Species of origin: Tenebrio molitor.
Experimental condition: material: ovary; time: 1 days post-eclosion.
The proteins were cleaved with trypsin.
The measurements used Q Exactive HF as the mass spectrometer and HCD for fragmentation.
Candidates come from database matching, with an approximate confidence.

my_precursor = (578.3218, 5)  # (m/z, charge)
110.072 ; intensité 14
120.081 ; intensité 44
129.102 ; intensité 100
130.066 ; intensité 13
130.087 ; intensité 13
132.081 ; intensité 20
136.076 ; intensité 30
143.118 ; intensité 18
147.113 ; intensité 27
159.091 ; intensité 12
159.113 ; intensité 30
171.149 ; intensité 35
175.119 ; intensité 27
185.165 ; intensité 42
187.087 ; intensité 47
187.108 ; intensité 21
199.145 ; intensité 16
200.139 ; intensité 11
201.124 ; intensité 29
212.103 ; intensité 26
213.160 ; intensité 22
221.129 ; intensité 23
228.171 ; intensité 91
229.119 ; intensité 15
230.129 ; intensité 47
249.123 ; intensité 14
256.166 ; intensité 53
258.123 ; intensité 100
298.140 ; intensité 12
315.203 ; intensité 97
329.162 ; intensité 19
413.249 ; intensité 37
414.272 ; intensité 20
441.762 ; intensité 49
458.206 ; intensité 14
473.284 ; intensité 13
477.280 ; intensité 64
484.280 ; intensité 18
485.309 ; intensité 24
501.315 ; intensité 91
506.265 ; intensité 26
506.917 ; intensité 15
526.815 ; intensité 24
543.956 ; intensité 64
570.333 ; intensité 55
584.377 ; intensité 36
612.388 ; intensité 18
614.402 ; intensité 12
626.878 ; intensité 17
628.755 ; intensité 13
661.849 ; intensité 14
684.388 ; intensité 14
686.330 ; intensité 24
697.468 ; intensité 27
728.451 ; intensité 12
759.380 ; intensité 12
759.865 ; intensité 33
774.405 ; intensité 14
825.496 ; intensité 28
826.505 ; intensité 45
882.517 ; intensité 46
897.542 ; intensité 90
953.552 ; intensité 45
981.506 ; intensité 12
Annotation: 175.119 y1 +R, 501.315 y4 +PTK, 614.402 y5 +I, 728.451 y6 +N, 825.496 y7 +P, 413.249 y7^2, 882.517 y8 +G, 441.762 y8^2, 953.552 y9 +A, 477.280 y9^2, 526.815 y10^2 +V, 570.333 y11^2 +S, 626.878 y12^2 +I, 684.388 y13^2 +D, 256.166 b2 +[Carbamidomethyl]-VV, 612.388 b5 +ISR, 129.102 a1, 228.171 a2
Proposed peptide: [Carbamidomethyl]-VVISRPTGPSGQGNLDISVAGPNIPTKR, about even, 40%
Neutral mass: 2886.573 Da